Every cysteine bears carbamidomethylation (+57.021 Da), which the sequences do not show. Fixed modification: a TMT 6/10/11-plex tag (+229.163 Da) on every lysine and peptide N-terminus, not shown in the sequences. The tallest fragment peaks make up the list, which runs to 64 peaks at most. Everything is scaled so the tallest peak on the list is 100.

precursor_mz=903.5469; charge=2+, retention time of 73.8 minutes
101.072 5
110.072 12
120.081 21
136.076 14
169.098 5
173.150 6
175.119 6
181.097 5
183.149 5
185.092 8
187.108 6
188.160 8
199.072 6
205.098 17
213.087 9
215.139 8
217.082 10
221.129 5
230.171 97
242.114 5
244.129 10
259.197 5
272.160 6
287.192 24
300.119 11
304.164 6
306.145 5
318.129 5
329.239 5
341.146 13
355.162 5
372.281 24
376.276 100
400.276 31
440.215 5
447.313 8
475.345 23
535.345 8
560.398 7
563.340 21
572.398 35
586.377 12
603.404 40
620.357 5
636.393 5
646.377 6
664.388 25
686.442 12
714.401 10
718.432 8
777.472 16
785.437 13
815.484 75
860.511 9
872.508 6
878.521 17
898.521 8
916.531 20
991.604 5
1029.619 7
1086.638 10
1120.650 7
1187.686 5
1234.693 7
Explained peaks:
136.076 → imm. Y
215.139 → int(TL)
230.171 → tag ion
259.197 → a1
287.192 → b1
341.146 → int(ENP)
372.281 → a2
376.276 → y1
400.276 → b2
440.215 → int(ENPV)
475.345 → y2
535.345 → a3
563.340 → b3
572.398 → y3
636.393 → a4
646.377 → b4-H2O
664.388 → b4
686.442 → y4
777.472 → b5
815.484 → y5
860.511 → b6-H2O
878.521 → b6
991.604 → b7
1029.619 → y7
1120.650 → b8
1234.693 → b9
Peptide: GIYTLTLENPVK 99%
PTMs: only the fixed ones; Formula: C78[13C]8H142N16[15N]2O23; Cleavages seen: 11 of 11; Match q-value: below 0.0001; Order taken from the database: none

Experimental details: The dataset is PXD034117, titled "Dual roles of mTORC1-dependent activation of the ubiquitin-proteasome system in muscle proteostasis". Sample species: Mus musculus. Recorded for this sample: material: skeletal muscle. Peptides were generated by digestion with trypsin. The peptides were measured on Q Exactive HF.